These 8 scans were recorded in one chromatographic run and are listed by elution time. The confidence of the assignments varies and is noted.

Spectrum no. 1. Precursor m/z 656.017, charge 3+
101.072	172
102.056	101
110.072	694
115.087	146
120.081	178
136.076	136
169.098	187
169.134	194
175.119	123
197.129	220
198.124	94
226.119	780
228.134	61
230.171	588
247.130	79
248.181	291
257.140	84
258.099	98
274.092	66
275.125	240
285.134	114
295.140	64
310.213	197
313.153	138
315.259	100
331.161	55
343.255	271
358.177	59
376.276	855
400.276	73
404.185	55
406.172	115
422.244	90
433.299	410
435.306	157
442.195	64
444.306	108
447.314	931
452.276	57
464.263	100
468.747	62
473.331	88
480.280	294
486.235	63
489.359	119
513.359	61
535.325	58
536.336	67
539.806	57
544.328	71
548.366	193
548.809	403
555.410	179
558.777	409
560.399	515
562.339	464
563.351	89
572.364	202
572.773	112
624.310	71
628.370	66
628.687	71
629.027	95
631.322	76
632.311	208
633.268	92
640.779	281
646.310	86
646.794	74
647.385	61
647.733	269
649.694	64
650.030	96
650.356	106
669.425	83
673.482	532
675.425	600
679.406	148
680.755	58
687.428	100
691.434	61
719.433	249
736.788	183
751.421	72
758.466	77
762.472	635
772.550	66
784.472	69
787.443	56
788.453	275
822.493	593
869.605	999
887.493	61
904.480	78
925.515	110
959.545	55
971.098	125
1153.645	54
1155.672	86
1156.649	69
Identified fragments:
Q immonium	101.072
E immonium	102.056
H immonium	110.072
F immonium	120.081
tag ion	230.171
a1	315.259
b1	343.255
y1	376.276
y2	433.299
b2	444.306
y6++	480.280
y7-H2O++	539.806
y3-H2O	544.328
y7++	548.809
y3	562.339
b3	572.364
b7++	572.773
y8++	624.310
b8++	646.310
y4	675.425
a4	691.434
b4	719.433
y5	822.493
y6	959.545
Candidates, best first: {"[+229.1629]-ITQFC[+47.9847]HHFLEGK[+229.1629]": "90%"}
Modified residues: a TMT 6/10/11-plex tag on the N-terminus, trioxidation on C5 and a TMT 6/10/11-plex tag on K12
Monoisotopic mass: 1965.0184 Da
Matched intensity: 35%
Observed mass: 1965.029 Da

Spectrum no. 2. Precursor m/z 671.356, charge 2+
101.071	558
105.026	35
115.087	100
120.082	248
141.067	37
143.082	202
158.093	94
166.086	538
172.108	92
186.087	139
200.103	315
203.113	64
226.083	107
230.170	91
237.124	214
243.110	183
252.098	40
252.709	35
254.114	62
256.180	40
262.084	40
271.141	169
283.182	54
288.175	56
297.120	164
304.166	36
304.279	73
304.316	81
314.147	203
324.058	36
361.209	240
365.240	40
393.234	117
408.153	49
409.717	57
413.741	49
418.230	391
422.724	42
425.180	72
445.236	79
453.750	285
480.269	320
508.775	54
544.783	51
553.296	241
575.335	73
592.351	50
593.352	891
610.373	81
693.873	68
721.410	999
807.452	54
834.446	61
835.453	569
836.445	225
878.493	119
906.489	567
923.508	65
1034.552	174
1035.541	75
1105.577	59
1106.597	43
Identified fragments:
Q immonium	101.071
int AA-CO	115.087
F immonium	120.082
int AA	143.082
int NA-CO	158.093
y1	166.086
int AQ-CO	172.108
int NA	186.087
int AQ	200.103
tag ion	230.170
y2	237.124
int QN	243.110
int AQA	271.141
int QNA	314.147
a1	365.240
b1	393.234
b2	480.269
b3-H2O	575.335
b3	593.352
b4	721.410
b5	835.453
a6	878.493
b6	906.489
b7	1034.552
b8	1105.577
Candidates, best first: {"[+229.1629]-YSIQNAQAAF": "99%"}
Modified residues: a TMT 6/10/11-plex tag on the N-terminus
Monoisotopic mass: 1340.6928 Da
Matched intensity: 68%
Observed mass: 1340.697 Da

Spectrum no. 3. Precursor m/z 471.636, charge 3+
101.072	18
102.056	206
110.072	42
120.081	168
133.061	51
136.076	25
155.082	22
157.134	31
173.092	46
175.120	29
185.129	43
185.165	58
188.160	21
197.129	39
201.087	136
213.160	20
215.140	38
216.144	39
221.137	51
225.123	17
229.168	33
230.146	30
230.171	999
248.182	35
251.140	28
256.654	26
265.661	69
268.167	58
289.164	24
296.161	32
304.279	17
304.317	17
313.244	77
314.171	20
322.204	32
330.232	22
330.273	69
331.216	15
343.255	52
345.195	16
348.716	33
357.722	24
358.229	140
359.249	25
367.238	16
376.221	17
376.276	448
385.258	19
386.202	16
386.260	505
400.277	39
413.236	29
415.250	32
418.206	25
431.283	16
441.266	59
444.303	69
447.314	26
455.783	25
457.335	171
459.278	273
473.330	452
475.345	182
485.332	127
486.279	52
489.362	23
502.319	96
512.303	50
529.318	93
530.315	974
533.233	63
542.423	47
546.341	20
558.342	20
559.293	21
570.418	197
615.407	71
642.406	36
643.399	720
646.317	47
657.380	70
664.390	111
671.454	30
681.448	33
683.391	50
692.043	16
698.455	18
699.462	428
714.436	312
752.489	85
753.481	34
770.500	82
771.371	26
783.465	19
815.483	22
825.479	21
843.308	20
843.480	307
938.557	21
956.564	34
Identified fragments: no ion series assigned
Candidates, best first: unidentified
Observed mass: 1411.886 Da

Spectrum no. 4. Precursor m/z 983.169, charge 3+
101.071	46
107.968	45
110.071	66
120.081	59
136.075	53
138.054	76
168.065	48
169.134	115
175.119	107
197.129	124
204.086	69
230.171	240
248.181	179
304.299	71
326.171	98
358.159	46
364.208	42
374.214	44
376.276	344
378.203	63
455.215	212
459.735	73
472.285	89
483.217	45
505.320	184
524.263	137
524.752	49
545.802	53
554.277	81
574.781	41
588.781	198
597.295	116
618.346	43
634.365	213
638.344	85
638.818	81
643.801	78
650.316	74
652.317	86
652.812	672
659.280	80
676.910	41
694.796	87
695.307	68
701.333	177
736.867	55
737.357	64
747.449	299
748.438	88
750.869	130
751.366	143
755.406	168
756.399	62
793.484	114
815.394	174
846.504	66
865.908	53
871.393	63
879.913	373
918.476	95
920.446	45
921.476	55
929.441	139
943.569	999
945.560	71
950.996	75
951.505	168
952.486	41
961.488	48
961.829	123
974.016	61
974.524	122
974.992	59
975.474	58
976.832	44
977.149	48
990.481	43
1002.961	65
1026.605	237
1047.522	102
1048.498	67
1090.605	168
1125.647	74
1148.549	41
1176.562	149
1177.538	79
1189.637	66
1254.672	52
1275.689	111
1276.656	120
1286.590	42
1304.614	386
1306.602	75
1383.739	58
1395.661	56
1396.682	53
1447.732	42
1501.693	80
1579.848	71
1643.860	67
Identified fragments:
Q immonium	101.071
H immonium	110.071
Y immonium	136.075
int PV-CO	169.134
int PV	197.129
tag ion	230.171
int PVE	326.171
int VEE	358.159
y1	376.276
b4++	378.203
int PVEE	455.215
b5++	459.735
y6++	472.285
y2	505.320
b6++	524.263
y7++	545.802
b7++	588.781
b3	618.346
y3	634.365
b8-H2O++	643.801
b8++	652.812
b9++	701.333
y4	747.449
b10++	750.869
b10++ M+1	751.366
b4	755.406
b11++	815.394
y5	846.504
b12-NH3++	871.393
b12++	879.913
b5	918.476
b13-H2O++	920.446
b13++	929.441
y6	943.569
y14++	950.996
y14++ M+1	951.505
prec-CH4SO+++	961.829
prec-H2O+++	977.149
b14++	1002.961
y7-CH4SO	1026.605
b6	1047.522
y7	1090.605
b17-H2O++	1148.549
b7	1176.562
b19++	1286.590
b8	1304.614
y10	1447.732
y12	1643.860
Candidates, best first: {"[+229.1629]-VW[+31.9898]AHYEEQPVEEVM[+15.9949]PVLEEK[+229.1629]": "85%"}
Modified residues: a TMT 6/10/11-plex tag on the N-terminus, dioxidation on W2, oxidation on M14 and a TMT 6/10/11-plex tag on K20
Monoisotopic mass: 2946.4727 Da
Matched intensity: 68%
Observed mass: 2946.485 Da

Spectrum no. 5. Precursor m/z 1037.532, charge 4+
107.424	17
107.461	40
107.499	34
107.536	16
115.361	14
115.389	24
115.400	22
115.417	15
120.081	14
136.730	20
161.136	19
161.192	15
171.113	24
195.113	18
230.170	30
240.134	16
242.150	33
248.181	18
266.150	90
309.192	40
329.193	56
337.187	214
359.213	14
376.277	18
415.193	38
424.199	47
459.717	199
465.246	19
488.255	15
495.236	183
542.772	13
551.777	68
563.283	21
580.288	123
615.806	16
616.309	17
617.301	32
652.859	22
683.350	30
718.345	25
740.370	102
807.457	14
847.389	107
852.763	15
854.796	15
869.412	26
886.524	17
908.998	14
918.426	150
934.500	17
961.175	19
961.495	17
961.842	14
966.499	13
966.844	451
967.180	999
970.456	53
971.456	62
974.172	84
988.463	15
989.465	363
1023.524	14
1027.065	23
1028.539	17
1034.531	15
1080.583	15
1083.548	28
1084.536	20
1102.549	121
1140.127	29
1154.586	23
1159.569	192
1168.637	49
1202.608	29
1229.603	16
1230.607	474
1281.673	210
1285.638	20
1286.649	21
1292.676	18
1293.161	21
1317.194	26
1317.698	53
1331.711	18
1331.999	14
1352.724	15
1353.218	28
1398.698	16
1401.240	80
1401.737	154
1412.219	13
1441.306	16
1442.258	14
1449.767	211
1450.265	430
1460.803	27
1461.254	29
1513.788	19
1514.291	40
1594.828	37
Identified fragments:
tag ion	230.170
int PAA	240.134
int AIG	242.150
y3	329.193
int PAAP	337.187
b1	359.213
b2	488.255
b3	617.301
y7	683.350
b4	718.345
y8	740.370
b5	847.389
y23+++	854.796
y9	869.412
b6	918.426
y26+++	934.500
y10	970.456
b7-H2O	971.456
b7	989.465
y18++	1027.065
y11	1083.548
b8-H2O	1084.536
b8	1102.549
y20++	1140.127
y12	1154.586
b9	1159.569
y21++	1168.637
a10	1202.608
b10	1230.607
y23++	1281.673
y13	1285.638
y13 M+1	1286.649
y24++	1317.194
y24++ M+1	1317.698
y25++	1352.724
y25++ M+1	1353.218
y14	1398.698
y26++	1401.240
y26++ M+1	1401.737
y16	1594.828
Candidates, best first: {"[+229.1629]-EEETEAAIGAP[+15.9949]PAAPEGPETK[+229.1629]PVLMALTEGPGAEGPR via the M+3 peak": "75%", "[+229.1629]-EEETEAAIGAPP[+15.9949]AAPEGPETK[+229.1629]PVLMALTEGPGAEGPR via the M+3 peak": "10%"}
Observed mass: 4146.099 Da (M+3 peak)

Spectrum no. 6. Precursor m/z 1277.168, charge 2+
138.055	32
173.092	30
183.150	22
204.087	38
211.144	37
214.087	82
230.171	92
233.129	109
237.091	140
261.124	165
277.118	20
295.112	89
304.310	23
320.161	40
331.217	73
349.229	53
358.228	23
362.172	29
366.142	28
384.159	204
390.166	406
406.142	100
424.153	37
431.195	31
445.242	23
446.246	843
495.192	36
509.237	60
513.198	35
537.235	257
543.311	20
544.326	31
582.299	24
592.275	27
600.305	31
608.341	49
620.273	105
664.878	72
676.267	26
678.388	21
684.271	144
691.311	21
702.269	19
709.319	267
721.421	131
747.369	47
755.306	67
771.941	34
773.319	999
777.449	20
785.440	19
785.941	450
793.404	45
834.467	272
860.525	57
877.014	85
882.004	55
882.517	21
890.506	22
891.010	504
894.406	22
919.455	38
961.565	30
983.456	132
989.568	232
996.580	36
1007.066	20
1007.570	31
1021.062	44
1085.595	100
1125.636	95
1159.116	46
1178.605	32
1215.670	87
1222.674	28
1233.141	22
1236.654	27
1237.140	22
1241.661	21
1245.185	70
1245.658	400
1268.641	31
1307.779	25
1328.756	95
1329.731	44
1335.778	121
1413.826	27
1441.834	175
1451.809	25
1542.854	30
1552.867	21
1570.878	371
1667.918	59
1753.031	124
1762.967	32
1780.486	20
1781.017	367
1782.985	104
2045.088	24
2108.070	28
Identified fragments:
y2-CH4SO	173.092
int PI-CO	183.150
int PI	211.144
tag ion	230.171
int PY-CO	233.129
y2	237.091
int PY	261.124
int EF	277.118
int FM[+15.9949]	295.112
y3-CH4SO	320.161
b1	331.217
y3	384.159
int PYE	390.166
int EFM[+15.9949]-H2O	406.142
int EFM[+15.9949]	424.153
b2	446.246
y4-H2O	495.192
y4	513.198
int PYEF	537.235
int GK[+229.1629]E	544.326
int PIPYE	600.305
y5	676.267
int PYEFM[+15.9949]	684.271
y6-CH4SO	709.319
b9++	721.421
int PIPYEF	747.369
y6-H2O	755.306
y6	773.319
b10++	785.941
b11++	834.467
b4	860.525
b12-H2O++	882.004
b12++	891.010
y8-CH4SO	919.455
y8	983.456
b5	989.568
b14++	1021.062
b15++	1085.595
b16++	1159.116
b7	1215.670
prec-NH3++	1268.641
b8	1328.756
b9	1441.834
b10-H2O	1552.867
b10	1570.878
b11	1667.918
b12	1781.017
y16	2108.070
Candidates, best first: {"[+229.1629]-TN[+0.9840]GK[+229.1629]EPELLEPIPYEFM[+15.9949]A": "99%"}
Modified residues: a TMT 6/10/11-plex tag on the N-terminus, deamidation on N2, a TMT 6/10/11-plex tag on K4 and oxidation on M17
Monoisotopic mass: 2552.3126 Da
Matched intensity: 76%
Observed mass: 2552.321 Da

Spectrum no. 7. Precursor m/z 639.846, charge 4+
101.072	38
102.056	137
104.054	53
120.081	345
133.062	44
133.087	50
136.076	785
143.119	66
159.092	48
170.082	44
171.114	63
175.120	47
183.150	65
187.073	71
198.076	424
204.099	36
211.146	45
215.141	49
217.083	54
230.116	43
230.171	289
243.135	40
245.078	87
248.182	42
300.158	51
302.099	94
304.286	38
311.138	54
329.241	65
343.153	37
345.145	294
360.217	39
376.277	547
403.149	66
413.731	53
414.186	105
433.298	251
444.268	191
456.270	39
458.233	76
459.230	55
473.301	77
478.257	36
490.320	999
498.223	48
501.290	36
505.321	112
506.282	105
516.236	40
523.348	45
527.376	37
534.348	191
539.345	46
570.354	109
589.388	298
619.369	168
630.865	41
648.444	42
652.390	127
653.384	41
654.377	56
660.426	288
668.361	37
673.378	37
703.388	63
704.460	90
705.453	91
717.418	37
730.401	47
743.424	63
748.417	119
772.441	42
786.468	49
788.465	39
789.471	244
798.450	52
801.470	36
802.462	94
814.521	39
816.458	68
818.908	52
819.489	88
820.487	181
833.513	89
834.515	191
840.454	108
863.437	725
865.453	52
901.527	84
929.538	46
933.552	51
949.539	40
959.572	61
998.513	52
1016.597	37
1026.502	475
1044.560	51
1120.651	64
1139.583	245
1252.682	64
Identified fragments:
E immonium	102.056
F immonium	120.081
Y immonium	136.076
int GL-CO	143.119
int GL	171.114
int EG	187.073
int LT	215.141
int TD	217.083
tag ion	230.171
int LE	243.135
int EN[+0.9840]	245.078
int EGL	300.158
int DEG	302.099
y1	376.277
int TDEG	403.149
y2	490.320
b2	506.282
y3	589.388
b3	619.369
y4	660.426
b4-H2O	730.401
b4	748.417
y5-NH3	772.441
y5	789.471
b5	863.437
y7	959.572
a6	998.513
b6	1026.502
b7	1139.583
b8	1252.682
Candidates, best first: {"[+229.1629]-EFLEN[+0.9840]YLLTDEGLEAVNK[+229.1629]": "99%"}
Modified residues: a TMT 6/10/11-plex tag on the N-terminus, deamidation on N5 and a TMT 6/10/11-plex tag on K18
Monoisotopic mass: 2555.3412 Da
Matched intensity: 56%
Observed mass: 2555.355 Da

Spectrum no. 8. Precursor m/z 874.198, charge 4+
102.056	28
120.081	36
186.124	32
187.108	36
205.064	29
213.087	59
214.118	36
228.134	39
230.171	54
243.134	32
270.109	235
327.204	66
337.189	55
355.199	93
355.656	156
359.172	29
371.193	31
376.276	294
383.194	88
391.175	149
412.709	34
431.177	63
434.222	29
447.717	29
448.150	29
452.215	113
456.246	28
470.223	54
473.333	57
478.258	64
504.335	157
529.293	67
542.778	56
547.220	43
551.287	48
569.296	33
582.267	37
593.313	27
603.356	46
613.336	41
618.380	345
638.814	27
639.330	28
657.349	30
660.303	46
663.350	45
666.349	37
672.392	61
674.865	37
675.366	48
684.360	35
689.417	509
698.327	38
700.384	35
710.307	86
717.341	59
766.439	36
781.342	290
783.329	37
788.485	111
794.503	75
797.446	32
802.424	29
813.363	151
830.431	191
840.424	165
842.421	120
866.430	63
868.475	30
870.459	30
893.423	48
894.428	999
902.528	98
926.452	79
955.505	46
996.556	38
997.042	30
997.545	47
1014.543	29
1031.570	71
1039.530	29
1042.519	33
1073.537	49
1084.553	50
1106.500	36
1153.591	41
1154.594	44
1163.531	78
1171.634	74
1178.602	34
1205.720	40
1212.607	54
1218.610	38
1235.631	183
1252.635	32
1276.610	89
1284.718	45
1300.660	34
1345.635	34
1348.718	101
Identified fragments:
E immonium	102.056
int NV-CO	186.124
int SV	187.108
int GM[+15.9949]	205.064
int PD	213.087
int NV	214.118
int LN	228.134
tag ion	230.171
int PDG	270.109
int LNV	327.204
y1	376.276
int LPDG	383.194
int SVED	431.177
int GM[+15.9949]EN	448.150
int DILN	456.246
int PDGLS	470.223
y2	504.335
int PDGLSV	569.296
y3	618.380
y10-NH3++	666.349
y4-NH3	672.392
y10++	674.865
y10++ M+1	675.366
y4	689.417
b4	710.307
b5	781.342
y5	788.485
a6	866.430
b6	894.428
y6	902.528
y7-NH3	1014.543
y7	1031.570
b8	1106.500
b9	1163.531
y9-CH4SO	1171.634
y8	1178.602
y9-NH3	1218.610
y9	1235.631
b10	1276.610
y10-CH4SO	1284.718
b11-H2O	1345.635
y10	1348.718
Candidates, best first: {"[+229.1629]-GM[+31.9898]MEALPDGLSVEDILNVLGM[+15.9949]ENVANQK[+229.1629]": "45%", "[+229.1629]-GMM[+31.9898]EALPDGLSVEDILNVLGM[+15.9949]ENVANQK[+229.1629]": "40%"}
Observed mass: 3492.763 Da

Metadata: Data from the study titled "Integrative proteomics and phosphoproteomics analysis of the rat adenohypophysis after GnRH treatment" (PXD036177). This sample is of Rattus norvegicus origin. Sample details: material: adenohypophysis; multiplexed conditions: negative control and GnRH (gonadorelin) treated. Peptides were produced with trypsin as the protease. Fragmentation by HCD; spectra measured on Q Exactive HF.